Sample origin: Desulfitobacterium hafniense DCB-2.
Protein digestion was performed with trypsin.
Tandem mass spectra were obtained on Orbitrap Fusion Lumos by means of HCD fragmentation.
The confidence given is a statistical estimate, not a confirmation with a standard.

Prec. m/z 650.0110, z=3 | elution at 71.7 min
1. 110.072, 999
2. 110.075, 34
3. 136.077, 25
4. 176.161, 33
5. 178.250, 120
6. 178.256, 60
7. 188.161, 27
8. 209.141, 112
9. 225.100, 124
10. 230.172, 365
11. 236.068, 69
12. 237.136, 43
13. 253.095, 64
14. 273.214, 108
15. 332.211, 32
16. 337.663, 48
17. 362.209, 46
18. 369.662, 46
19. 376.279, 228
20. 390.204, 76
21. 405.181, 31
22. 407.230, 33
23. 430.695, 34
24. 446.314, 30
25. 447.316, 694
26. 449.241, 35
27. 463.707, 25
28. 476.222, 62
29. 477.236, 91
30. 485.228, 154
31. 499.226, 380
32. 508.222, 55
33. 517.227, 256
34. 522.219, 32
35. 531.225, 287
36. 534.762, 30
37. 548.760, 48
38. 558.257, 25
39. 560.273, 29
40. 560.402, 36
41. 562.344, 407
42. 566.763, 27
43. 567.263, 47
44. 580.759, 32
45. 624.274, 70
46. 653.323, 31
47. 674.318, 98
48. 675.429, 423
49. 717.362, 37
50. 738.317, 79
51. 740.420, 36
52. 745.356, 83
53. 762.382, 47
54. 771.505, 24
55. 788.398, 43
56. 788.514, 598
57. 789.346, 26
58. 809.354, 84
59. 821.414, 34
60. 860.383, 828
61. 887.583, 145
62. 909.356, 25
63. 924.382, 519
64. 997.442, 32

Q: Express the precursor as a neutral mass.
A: In daltons, 1947.011, from (m/z − 1.00728) × 3.

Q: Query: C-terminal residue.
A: Residue: lysine (K).

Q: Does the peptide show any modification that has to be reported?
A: Yes. On the peptide: a TMT 6/10/11-plex tag on the N-terminus, carbamidomethylation on C1, oxidation on M3 and a TMT 6/10/11-plex tag on K13.

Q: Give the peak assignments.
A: y1+ +K[+229.1629] (376.279) | y2+ +A (447.316) | y3+ +D (562.344) | y4+ +L (675.429) | y5+ +L (788.514) | y6+ +V (887.583) | b1+ +[+229.1629]-C[+57.0215] (390.204) | b2+ +S (477.236) | b3+ +M[+15.9949] (624.274) | b4+ +N (738.317) | b5+ +A (809.354) | b6+ +D (924.382) | b7++ +H (531.225) | b8++ +V (580.759) | b3-CH4SO+ (560.273) | b4-CH4SO+ (674.318) | b5-CH4SO+ (745.356) | b6-CH4SO+ (860.383) | b7-CH4SO+ (997.442) | b7-H2O++ (522.219) | a1+ (362.209) | a2+ (449.241) | HV-CO internal (209.141) | DH-CO internal (225.100) | HV internal (237.136) | DH internal (253.095) | Imm-H (110.072) | tag ion (230.172)

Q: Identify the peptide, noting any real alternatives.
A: [+229.1629]-C[+57.0215]SM[+15.9949]NADHVLLDAK[+229.1629]
Confidence: confident

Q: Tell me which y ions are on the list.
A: y1, y2, y3, y4, y5 and y6.

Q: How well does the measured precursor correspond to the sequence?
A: From the calculated m/z, 650.0059, an error of +7.8 ppm follows.

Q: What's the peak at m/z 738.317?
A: The signal at m/z 738.317 is annotated b4+: the first 4 residues (CSMN), charge 1+.

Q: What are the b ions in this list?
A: b1, b2, b3, b4, b5, b6, b7 and b8.